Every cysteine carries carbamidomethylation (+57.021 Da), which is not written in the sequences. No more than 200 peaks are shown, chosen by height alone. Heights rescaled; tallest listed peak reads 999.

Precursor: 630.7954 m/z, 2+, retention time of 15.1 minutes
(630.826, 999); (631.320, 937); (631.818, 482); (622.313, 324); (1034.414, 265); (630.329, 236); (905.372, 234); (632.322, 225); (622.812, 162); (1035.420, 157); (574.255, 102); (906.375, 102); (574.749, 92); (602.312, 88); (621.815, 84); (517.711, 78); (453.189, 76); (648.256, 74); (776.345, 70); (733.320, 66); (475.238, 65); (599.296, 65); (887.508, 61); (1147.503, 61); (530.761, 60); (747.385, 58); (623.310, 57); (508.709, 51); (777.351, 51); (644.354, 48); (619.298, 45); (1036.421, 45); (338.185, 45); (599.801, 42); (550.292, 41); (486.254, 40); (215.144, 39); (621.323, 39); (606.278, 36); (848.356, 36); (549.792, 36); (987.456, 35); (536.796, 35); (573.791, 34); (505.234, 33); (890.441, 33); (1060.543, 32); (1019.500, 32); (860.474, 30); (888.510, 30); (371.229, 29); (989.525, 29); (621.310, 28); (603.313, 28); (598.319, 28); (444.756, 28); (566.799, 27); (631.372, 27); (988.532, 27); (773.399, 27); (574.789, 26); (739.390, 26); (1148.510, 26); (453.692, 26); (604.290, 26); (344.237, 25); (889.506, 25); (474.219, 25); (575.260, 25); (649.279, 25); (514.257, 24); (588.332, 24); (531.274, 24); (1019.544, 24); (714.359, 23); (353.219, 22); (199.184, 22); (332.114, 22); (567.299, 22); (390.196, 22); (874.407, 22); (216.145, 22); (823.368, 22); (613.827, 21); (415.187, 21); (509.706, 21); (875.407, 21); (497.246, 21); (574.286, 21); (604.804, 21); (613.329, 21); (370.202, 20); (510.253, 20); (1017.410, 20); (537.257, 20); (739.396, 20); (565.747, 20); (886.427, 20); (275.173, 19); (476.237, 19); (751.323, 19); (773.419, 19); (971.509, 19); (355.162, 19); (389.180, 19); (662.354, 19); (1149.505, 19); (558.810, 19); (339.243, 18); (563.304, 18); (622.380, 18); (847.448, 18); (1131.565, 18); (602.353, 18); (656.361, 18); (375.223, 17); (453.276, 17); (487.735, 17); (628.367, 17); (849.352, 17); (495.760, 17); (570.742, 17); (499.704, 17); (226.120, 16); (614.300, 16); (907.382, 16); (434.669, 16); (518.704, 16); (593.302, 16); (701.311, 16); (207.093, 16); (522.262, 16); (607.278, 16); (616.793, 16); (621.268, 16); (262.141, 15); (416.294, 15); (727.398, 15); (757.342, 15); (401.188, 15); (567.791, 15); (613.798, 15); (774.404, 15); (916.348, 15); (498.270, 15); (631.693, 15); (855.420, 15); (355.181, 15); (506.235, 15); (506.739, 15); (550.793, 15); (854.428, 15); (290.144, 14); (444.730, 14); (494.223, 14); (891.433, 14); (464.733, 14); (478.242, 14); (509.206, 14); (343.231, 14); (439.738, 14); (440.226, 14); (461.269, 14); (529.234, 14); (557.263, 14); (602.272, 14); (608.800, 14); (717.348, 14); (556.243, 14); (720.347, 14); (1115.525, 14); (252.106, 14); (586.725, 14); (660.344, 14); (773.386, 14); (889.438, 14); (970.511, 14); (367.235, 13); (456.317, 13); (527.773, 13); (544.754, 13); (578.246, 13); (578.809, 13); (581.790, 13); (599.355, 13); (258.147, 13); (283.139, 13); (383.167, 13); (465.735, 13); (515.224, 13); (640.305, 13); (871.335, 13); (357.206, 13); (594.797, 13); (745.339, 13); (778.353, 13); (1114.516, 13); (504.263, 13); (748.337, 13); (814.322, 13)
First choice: ILEGDEEHYR - very strong, 99%
PTMs: none
Elemental formula: C54H81N15O20
Mass error: -1.6 ppm
Bond coverage: 8 of 9
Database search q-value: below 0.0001
Peaks accounted for:
1034.414,y8
905.372,y7
1035.420,y8 13C
574.255,y9^2
906.375,y7 13C
517.711,y8^2
453.189,y7^2
733.320,y5
475.238,y3
1147.503,y9
508.709,y8-H2O^2
1036.421,y8 13C2
338.185,y2
848.356,y6
1148.510,y9 13C
453.692,y7^2 13C
604.290,y4
199.184,a2
510.253,b5-H2O
1017.410,y8-NH3
565.747,y9-NH3^2
476.237,y3 13C
1149.505,y9 13C2
849.352,y6 13C
907.382,y7 13C2
509.206,y8-H2O^2 13C
Probable co-eluting peptide: ELGDKLTDDQK [z=2] - y2 275.173, y3 390.196, b6 656.361, y7 847.448, b9 987.456, y9 1019.500, b10 1115.525

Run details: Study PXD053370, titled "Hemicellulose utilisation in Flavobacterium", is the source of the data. The sample comes from Flavobacterium sp. F52. Proteolysis was carried out with trypsin. Instrument of acquisition: Orbitrap Fusion.